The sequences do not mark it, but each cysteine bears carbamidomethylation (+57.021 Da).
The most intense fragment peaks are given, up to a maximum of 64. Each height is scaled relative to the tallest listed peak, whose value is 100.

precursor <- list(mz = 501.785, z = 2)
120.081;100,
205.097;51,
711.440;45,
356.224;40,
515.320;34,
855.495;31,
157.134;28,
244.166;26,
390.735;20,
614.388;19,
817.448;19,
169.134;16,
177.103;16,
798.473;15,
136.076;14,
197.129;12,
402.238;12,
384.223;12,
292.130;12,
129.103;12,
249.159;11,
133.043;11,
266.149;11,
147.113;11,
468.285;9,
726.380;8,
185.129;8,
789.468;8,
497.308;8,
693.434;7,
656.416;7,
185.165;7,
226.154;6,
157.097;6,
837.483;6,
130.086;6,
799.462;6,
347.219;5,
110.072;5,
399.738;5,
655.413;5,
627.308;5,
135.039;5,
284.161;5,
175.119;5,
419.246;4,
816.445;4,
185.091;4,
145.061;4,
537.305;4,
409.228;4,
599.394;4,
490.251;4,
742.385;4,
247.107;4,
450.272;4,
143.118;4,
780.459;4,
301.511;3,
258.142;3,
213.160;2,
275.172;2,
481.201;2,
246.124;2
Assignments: 147.113 -> y1 | 244.166 -> y2 | 402.238 -> y4 | 515.320 -> y5 | 614.388 -> y6 | 711.440 -> y7 | 356.224 -> y7^2 | 798.473 -> y8 | 399.738 -> y8^2 | 855.495 -> y9 | 205.097 -> b2 | 292.130 -> b3 | 129.103 -> y1-H2O | 130.086 -> y1-NH3 | 226.154 -> y2-H2O | 384.223 -> y4-H2O | 497.308 -> y5-H2O | 249.159 -> y5-H2O^2 | 693.434 -> y7-H2O | 347.219 -> y7-H2O^2 | 780.459 -> y8-H2O | 390.735 -> y8-H2O^2 | 837.483 -> y9-H2O | 419.246 -> y9-H2O^2 | 177.103 -> a2 | 145.061 -> internal-GS | 157.097 -> internal-SP-CO | 169.134 -> internal-PV-CO | 185.091 -> internal-SP | 185.165 -> internal-VL-CO | 197.129 -> internal-PV | 213.160 -> internal-VL | 266.149 -> internal-SPV-H2O | 284.161 -> internal-SPV | 468.285 -> internal-PVLGT | 120.081 -> imm(F)
Candidates, best first:
#1 FGSPVLGTPK | 0.99
Theoretical neutral mass: 1001.5546 Da
Share of listed intensity explained: 77%
Backbone bonds with an ion: 8 of 9
Residues whose order the peaks leave open: G7-T8

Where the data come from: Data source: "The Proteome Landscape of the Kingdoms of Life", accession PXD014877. Enzyme: trypsin. Instrument = Q Exactive; fragmentation = HCD.